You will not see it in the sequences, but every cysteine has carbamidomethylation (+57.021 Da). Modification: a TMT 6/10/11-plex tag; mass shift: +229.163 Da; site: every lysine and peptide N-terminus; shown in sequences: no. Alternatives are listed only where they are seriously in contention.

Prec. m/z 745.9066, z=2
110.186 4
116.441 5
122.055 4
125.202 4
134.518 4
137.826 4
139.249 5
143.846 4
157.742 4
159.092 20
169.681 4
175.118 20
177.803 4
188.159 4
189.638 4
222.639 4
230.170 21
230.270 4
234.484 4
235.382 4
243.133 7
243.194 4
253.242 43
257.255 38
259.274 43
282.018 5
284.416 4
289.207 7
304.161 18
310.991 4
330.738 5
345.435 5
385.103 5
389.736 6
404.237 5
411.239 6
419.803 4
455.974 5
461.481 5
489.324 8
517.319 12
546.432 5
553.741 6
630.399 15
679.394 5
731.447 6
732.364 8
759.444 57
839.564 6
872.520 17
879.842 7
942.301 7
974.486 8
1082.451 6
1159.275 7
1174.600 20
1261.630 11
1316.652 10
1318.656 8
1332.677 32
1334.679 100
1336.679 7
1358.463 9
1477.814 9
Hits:
1) SSLLELWEER (secure, 99%)
Molecular formula: C64[13C]4H108N15[15N]O21
Calculated monoisotopic mass: 1489.7979 Da
Matched intensity: 33%
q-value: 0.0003
Taxon: Mytilus galloprovincialis
Fragment annotation: 159.092 W immonium; 175.118 y1; 230.170 tag ion; 289.207 a1; 304.161 y2; 404.237 b2; 489.324 a3; 517.319 b3; 630.399 b4; 731.447 a5; 732.364 y5; 759.444 b5; 872.520 b6; 974.486 y7; 1174.600 y9

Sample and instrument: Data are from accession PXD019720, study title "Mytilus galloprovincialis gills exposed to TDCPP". Sample: Mytilus galloprovincialis. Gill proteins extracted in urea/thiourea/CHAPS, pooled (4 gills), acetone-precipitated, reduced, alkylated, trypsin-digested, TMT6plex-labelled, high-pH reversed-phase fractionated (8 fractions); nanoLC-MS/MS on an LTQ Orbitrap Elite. Recorded for this sample: run type: fraction series; material: gills; mixed conditions: control, solvent control (acetone) and TDCPP 10 µg/L at 7 and 28 days; extract: high pH reversed-phase peptide fraction; fraction: fraction 4. Enzyme used for proteolysis: trypsin. The data come from LTQ Orbitrap Elite.